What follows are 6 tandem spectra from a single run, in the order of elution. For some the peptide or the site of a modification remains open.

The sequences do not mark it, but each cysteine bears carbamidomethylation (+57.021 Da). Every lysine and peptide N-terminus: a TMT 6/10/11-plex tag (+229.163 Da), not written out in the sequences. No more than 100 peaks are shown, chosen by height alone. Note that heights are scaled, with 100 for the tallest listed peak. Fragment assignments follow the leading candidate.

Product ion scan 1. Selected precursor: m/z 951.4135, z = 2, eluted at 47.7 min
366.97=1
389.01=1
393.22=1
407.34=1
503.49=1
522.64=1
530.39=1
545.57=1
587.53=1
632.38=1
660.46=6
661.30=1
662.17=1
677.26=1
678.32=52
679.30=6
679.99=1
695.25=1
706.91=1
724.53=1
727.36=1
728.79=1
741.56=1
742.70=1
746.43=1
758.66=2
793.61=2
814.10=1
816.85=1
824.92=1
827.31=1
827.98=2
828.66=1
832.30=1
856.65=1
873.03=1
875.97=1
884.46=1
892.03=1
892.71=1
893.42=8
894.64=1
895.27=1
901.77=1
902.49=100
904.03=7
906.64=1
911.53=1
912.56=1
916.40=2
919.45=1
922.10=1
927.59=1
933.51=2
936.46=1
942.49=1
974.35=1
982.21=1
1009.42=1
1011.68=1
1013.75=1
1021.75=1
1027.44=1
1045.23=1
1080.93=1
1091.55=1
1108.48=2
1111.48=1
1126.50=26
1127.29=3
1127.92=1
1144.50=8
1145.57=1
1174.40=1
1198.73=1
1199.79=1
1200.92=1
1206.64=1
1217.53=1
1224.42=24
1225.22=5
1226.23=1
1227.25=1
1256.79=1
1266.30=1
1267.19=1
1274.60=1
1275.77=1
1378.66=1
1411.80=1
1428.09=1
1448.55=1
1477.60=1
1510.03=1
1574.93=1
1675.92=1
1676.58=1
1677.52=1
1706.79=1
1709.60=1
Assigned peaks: 660.46 = y6-H2O | 661.30 = y6-H2O 13C | 678.32 = y6 | 679.30 = y6 13C | 902.49 = precursor-H3PO4 2+ | 1126.50 = b8-H3PO4 | 1224.42 = b8 | 1225.22 = b8 13C
Call: YHGHS[+79.9663]MSDPGVSYR
Estimated confidence: very low, 30%
Other contenders: YHGHSMS[+79.9663]DPGVSYR - very low, 30%
These differ only in where the modification sits.

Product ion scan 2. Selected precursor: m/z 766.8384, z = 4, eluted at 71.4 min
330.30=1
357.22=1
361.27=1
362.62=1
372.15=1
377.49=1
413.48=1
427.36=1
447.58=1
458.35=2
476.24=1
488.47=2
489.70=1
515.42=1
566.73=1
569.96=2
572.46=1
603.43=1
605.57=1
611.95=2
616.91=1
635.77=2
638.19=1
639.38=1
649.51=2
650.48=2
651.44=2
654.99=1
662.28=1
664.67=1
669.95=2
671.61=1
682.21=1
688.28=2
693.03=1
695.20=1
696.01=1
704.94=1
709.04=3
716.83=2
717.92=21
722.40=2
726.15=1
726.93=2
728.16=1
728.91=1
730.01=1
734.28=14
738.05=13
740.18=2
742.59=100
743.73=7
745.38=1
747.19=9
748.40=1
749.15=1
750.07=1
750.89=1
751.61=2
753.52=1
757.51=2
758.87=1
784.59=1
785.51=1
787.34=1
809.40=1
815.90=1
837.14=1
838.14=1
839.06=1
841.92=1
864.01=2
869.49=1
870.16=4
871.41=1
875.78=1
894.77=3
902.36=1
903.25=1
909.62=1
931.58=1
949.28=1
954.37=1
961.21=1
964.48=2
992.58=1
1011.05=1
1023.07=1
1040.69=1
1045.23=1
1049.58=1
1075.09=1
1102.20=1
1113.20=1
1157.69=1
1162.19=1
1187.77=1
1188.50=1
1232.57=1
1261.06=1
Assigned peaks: 458.35 = b2 | 742.59 = precursor-H3PO4 4+
Call: LDHELS[+79.9663]LDRESEAGTGSSEHEDGER
Estimated confidence: very low, 25%
Other contenders: LDHELSLDRES[+79.9663]EAGTGSSEHEDGER - very low, 20%; LDHELSLDRESEAGTGSS[+79.9663]EHEDGER - very low, 15%; LDHELSLDRESEAGTGS[+79.9663]SEHEDGER - very low, 15%
These differ only in where the modification sits.

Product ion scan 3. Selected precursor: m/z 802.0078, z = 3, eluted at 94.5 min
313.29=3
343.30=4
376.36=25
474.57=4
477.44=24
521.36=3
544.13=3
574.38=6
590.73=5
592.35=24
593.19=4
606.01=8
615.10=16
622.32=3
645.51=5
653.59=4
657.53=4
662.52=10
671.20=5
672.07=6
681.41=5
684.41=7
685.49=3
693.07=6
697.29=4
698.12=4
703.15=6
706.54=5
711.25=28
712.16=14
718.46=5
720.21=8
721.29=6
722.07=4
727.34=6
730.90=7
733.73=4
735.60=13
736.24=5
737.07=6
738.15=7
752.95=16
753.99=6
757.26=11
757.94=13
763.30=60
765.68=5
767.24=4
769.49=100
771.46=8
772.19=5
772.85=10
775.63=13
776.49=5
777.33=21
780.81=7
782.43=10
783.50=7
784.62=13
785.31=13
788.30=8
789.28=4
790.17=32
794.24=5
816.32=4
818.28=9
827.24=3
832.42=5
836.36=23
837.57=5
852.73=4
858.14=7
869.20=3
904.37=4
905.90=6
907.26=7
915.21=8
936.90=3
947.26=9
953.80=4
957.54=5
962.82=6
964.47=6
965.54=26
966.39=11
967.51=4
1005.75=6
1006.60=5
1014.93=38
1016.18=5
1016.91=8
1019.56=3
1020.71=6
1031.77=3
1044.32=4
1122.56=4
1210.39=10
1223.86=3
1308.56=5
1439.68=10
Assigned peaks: 376.36 = y1 | 477.44 = y2 | 574.38 = y3-H2O | 592.35 = y3 | 593.19 = y3 13C | 615.10 = b9-H3PO4 2+ | 662.52 = b4 | 720.21 = b10 2+ | 738.15 = y10 2+ | 769.49 = precursor-H3PO4 3+ | 832.42 = b6-H3PO4 | 836.36 = y5 | 965.54 = y6 | 966.39 = y6 13C | 1014.93 = b15 2+ | 1439.68 = b10
Call: ESSES[+79.9663]TNT[+79.9663]TIEDEDTK
Estimated confidence: very low, 30%
Other contenders: ESS[+79.9663]ESTNT[+79.9663]TIEDEDTK - very low, 15%; ES[+79.9663]SESTNT[+79.9663]TIEDEDTK - very low, 15%; ESSEST[+79.9663]NT[+79.9663]TIEDEDTK - very low, 5%
These differ only in where the modification sits.

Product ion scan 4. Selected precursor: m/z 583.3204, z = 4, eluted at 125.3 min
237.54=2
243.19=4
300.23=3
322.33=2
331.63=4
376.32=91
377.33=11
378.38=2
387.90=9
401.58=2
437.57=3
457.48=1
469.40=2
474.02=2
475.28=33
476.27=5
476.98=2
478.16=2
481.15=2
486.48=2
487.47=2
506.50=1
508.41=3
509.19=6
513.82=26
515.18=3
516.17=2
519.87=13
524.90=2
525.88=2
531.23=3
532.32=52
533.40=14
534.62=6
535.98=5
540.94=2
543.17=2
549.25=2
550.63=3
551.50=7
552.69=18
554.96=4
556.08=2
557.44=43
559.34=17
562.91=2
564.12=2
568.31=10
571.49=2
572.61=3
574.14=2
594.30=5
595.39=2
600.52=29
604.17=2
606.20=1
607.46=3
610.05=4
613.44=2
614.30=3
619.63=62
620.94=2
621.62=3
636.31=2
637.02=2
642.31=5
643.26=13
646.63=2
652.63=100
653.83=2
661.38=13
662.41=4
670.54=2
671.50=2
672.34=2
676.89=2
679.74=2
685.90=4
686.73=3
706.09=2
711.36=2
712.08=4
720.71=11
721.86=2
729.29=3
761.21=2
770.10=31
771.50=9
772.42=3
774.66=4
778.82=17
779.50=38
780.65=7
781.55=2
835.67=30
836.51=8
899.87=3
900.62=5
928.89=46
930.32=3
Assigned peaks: 376.32 = y1 | 377.33 = y1 13C | 387.90 = y5 2+ | 475.28 = y2 | 476.27 = y2 13C | 532.32 = y3 | 533.40 = y3 13C | 642.31 = b7 2+ | 643.26 = y4-H2O | 661.38 = y4 | 662.41 = y4 13C | 720.71 = b9-H2O 2+ or b9-NH3 2+ | 770.10 = b10-H2O 2+ | 778.82 = b10 2+ | 835.67 = b11 2+ | 928.89 = b13 2+ or b14-H3PO4 2+
Call: MSKS[+79.9663]PVDSSVLEGVK
Estimated confidence: moderate, 80%
Other contenders: MS[+79.9663]KSPVDSSVLEGVK - very low, 10%; MSKSPVDS[+79.9663]SVLEGVK - very low, 5%
These differ only in where the modification sits.
Protein: PEX5-related protein (Pex5l, Q8C437)
Residues: 385-399

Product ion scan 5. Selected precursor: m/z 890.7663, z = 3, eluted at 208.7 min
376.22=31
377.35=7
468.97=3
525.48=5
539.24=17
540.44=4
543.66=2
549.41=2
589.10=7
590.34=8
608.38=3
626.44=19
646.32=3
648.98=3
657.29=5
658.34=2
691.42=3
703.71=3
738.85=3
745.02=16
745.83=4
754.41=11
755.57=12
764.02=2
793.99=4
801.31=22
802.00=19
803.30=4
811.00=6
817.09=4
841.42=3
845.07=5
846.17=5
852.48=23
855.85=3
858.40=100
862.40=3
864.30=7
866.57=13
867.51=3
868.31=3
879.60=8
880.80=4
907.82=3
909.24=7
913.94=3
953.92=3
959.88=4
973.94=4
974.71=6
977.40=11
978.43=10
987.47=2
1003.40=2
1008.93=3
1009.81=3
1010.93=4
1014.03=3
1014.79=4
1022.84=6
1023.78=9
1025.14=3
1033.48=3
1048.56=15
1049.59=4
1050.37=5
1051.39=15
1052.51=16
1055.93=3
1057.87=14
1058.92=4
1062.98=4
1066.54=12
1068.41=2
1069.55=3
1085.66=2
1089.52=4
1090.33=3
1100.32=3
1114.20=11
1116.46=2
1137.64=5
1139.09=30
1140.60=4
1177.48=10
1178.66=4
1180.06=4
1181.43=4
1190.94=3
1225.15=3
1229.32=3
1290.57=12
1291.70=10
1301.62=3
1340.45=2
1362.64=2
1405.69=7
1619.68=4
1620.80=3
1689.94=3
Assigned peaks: 376.22 = y1 | 377.35 = y1 13C | 539.24 = y2 | 540.44 = y2 13C | 549.41 = b3 | 608.38 = y3-H2O | 626.44 = y3 | 745.02 = b12-H2O 2+ | 755.57 = y4 | 801.31 = b13-H2O 2+ | 845.07 = b14-H3PO4 2+ | 858.40 = precursor-H3PO4 3+ | 864.30 = b6 | 973.94 = b16-H3PO4 2+ | 977.40 = b7 | 1033.48 = y6-H2O | 1048.56 = b8 | 1049.59 = b8 13C | 1051.39 = y6 | 1052.51 = y16-H2O 2+ | 1057.87 = b17-H2O 2+ or b17-NH3 2+ | 1066.54 = y7-H3PO4 or b17 2+ | 1139.09 = b18-H2O 2+ | 1177.48 = b9 | 1178.66 = b9 13C | 1290.57 = b10 | 1291.70 = b10 13C | 1405.69 = b11 | 1619.68 = b13 | 1620.80 = b13 13C
Call: TAFDEAIAELDTLS[+79.9663]EESYK
Estimated confidence: moderate, 65%
Other contenders: TAFDEAIAELDT[+79.9663]LSEESYK - very low, 30%
These differ only in where the modification sits.
Protein: 14-3-3 protein zeta/delta (Ywhaz, P63101)
Residues: 194-212

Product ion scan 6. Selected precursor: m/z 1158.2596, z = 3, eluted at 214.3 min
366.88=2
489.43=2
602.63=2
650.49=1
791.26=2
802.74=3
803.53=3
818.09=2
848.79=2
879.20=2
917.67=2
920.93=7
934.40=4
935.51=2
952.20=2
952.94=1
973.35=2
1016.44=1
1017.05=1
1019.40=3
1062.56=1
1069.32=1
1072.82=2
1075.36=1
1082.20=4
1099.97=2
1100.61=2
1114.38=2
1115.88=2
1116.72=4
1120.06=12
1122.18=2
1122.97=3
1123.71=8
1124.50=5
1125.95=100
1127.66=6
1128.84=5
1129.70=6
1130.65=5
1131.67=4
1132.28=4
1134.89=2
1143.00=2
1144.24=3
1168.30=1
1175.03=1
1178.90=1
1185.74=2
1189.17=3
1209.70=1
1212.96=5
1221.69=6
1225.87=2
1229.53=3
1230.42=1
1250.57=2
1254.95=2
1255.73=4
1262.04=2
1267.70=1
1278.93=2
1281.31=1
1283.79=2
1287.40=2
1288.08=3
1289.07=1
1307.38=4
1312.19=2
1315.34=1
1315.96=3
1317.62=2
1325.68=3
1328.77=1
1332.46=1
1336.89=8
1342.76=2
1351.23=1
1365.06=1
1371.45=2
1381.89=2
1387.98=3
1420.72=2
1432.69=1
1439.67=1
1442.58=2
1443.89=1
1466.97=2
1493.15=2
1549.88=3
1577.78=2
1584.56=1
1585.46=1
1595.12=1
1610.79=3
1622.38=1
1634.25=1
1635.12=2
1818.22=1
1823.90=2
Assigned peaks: 489.43 = y2 | 602.63 = y3 | 934.40 = b6 | 935.51 = b6 13C | 1082.20 = b16 2+ | 1123.71 = b17-H3PO4 2+ | 1125.95 = precursor-H3PO4 3+ | 1129.70 = y8 | 1130.65 = y8 13C | 1325.68 = y10-H3PO4
Call: DVNNFDQDFTREEPILT[+79.9663]LVDEAIIK
Estimated confidence: high, 90%
Other contenders: DVNNFDQDFT[+79.9663]REEPILTLVDEAIIK - very low, 5%
These differ only in where the modification sits.
Explained intensity: 38%
Backbone bonds with an ion: 5 of 24
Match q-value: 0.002
Protein: Protein kinase C epsilon type (Prkce, P16054)
Residues: 694-718
Order not fixed by the main ion series: D1-D6, Q7-L16, L18-A22, I24-K25

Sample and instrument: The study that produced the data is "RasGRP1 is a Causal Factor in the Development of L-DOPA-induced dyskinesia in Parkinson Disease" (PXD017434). organism=Mus musculus. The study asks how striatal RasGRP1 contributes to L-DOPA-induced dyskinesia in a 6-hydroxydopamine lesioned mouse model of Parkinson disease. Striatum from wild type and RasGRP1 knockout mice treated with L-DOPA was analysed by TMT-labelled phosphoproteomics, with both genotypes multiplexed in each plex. Recorded for this sample: material: striatum; treatment: L-DOPA; extract: phosphopeptide enrichment (Fe-NTA). Proteins were subjected to digestion with trypsin. Acquisition: CID on Orbitrap Fusion. Low-resolution MS/MS; allow 0.5 m/z on fragment masses.